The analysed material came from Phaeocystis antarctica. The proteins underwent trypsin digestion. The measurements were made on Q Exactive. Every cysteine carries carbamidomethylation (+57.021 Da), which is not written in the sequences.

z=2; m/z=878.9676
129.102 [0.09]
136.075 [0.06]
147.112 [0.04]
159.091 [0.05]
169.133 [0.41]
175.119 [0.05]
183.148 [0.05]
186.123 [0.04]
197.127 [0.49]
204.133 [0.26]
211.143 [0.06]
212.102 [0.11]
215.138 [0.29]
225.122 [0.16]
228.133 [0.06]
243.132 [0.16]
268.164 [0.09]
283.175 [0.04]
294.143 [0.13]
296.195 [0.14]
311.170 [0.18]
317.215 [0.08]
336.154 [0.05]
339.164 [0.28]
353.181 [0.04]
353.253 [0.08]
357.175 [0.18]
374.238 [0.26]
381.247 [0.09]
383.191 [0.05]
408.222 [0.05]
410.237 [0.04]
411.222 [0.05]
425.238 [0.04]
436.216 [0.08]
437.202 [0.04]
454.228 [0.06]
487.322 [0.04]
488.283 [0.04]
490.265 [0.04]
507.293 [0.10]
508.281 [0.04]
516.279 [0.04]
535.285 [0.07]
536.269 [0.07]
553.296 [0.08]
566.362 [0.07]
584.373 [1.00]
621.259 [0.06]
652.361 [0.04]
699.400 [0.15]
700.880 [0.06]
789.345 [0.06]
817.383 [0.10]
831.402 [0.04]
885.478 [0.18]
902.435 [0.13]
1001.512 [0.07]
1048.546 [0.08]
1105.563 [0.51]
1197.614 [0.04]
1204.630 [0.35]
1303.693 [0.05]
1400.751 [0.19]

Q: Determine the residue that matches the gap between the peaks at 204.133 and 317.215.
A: Gap of 113.082 observed, consistent with residue mass 113.084 for leucine or isoleucine (L/I).

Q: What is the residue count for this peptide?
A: It has 16 residues.

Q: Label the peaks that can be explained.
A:
y1 +K: 147.112
y2 +G: 204.133
y3 +I: 317.215
y4 +G: 374.238
y5 +L: 487.322
y6 +P: 584.373
y7 +D: 699.400
y8 +W: 885.478
y9 +Y: 1048.546
y10 +G: 1105.563
y11 +V: 1204.630
y12 +V: 1303.693
y13 +P: 1400.751
y13++: 700.880
b2 +EL: 243.132
b3 +N: 357.175
b4 +P: 454.228
b5 +V: 553.296
b6 +V: 652.361
y1-H2O: 129.102
y2-H2O: 186.123
b2-H2O: 225.122
b3-H2O: 339.164
b4-H2O: 436.216
b4-NH3: 437.202
b5-H2O: 535.285
b5-NH3: 536.269
a2: 215.138
int PV-CO: 169.133
int PL-CO: 183.148
int PV: 197.127
int PL: 211.143
int NP: 212.102
int LN: 228.133
int PLG: 268.164
int PVV: 296.195
int NPV: 311.170
int PLGI: 381.247
int DPLG: 383.191
int NPVV: 410.237
int PVVGY: 516.279
imm Y: 136.075
imm W: 159.091

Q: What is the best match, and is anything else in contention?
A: ELNPVVGYWDPLGIGK
Match probability: 0.99
Other contenders: nothing close

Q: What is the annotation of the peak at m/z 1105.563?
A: For m/z 1105.563, the assignment is y10: the last 10 residues (GYWDPLGIGK), charge 1+.